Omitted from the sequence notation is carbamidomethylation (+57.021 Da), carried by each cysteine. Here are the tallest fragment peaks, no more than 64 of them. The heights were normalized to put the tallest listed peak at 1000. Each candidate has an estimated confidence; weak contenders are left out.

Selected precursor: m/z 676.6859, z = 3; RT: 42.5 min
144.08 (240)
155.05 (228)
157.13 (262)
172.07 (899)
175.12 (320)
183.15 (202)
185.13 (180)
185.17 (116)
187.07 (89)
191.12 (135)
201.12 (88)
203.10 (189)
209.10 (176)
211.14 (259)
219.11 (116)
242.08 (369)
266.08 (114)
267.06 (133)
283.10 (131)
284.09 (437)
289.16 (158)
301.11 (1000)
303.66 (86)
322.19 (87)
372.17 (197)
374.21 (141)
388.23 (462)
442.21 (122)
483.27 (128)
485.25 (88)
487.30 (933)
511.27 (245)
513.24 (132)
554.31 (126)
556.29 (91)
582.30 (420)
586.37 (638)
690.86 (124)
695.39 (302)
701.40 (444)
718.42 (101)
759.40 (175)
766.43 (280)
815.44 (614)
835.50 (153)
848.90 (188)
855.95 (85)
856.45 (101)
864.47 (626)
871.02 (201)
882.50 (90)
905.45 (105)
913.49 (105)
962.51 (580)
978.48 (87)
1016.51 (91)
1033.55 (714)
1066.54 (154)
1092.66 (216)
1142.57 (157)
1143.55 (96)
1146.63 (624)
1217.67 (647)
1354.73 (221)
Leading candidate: NGEPIYHALAFNDVVVNR, 0.99
Mods: none
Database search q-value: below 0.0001
Residues the ladder does not order: N1-G2, P4-I5
Annotated peaks: 175.12: y1 | 289.16: y2 | 388.23: y3 | 487.30: y4 | 586.37: y5 | 701.40: y6 | 815.44: y7 | 962.51: y8 | 1033.55: y9 | 1146.63: y10 | 1217.67: y11 | 1354.73: y12 | 759.40: y13^2 | 864.47: y15^2 | 172.07: b2 | 301.11: b3 | 1066.54: b10 | 1016.51: y9-NH3 | 855.95: y15-NH3^2 | 155.05: b2-NH3 | 283.10: b3-H2O | 284.09: b3-NH3 | 978.48: b9-NH3 | 144.08: a2 | 157.13: internal-AL-CO | 183.15: internal-PI-CO | 185.13: internal-AL | 187.07: internal-GE | 191.12: internal-AF-CO | 209.10: internal-HA | 211.14: internal-PI | 219.11: internal-AF | 322.19: internal-HAL | 372.17: internal-YHA | 374.21: internal-PIY | 485.25: internal-IYHA | 511.27: internal-PIYH | 582.30: internal-PIYHA | 695.39: internal-PIYHAL | 856.45: y15-NH3^2 iso1

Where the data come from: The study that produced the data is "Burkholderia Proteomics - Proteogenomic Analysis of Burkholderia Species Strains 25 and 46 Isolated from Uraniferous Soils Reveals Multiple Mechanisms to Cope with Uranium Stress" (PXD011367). The sample was obtained from Burkholderia sp. H5.7(2011). Recorded for this sample: strain: SRS-46; genome: SAMN08567954; material: cells; treatment: untreated (no uranium); dose: 0 µM uranium; time: 1 day; medium: 4 M medium with 0.04% yeast extract. Protein digestion was performed with trypsin. Instrument of acquisition: Q Exactive.